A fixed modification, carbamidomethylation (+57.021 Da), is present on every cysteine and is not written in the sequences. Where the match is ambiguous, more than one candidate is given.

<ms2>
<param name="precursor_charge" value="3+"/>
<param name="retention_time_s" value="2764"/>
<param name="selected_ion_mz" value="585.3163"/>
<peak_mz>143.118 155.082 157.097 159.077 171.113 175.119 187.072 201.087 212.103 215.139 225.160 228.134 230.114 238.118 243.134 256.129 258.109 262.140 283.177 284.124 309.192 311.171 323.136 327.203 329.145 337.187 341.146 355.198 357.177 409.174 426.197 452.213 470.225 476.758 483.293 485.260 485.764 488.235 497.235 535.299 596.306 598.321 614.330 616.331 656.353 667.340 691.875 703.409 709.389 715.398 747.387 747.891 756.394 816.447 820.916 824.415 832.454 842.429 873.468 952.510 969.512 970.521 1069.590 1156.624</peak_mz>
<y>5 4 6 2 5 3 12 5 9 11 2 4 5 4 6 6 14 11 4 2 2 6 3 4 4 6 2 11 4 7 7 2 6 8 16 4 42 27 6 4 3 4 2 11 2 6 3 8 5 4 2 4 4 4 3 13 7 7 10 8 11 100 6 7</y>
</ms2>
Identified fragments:
262.140,y2+
488.235,y4+
616.331,y5+
715.398,y6+
816.447,y7+
873.468,y8+
970.521,y9+
485.764,y9++
1069.590,y10+
535.299,y10++
1156.624,y11+
614.330,y12++
157.097,b2+
327.203,b4+
598.321,b7+
470.225,y4-H2O+
952.510,y9-H2O+
476.758,y9-H2O++
309.192,b4-H2O+
667.340,b8-H2O+
143.118,internal GL-CO
155.082,internal PG
159.077,internal AS
171.113,internal GL
187.072,internal GE
201.087,internal EA
212.103,internal AAS-H2O
228.134,internal GLG
230.114,internal AAS
238.118,internal PGT-H2O
256.129,internal PGT
258.109,internal GEA
329.145,internal GEAA
337.187,internal KPE-H2O
355.198,internal KPE
357.177,internal GLGE
483.293,internal PGTVK
Putative IDs:
1) VGLGEAASVPGTVKPEDK 99%
Formula: C76H128N20O27
Monoisotopic mass: 1752.9258 Da
Mass error: +0.7 ppm
Share of listed intensity explained: 74%
Backbone bonds with an ion: 12 of 17
Species: Mus musculus
Observed mass: 1752.927 Da
Residues the ladder does not order: V1-G2, L3-G4, E5-A6, P15-E16, D17-K18

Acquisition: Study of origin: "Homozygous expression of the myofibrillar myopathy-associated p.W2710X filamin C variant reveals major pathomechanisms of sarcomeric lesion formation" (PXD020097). Sample: Mus musculus. The sample: material: soleus muscle fiber sarcoplasm, laser-microdissected; extract: tryptic digest. For digestion, trypsin was used. For these measurements the instrument was Q Exactive.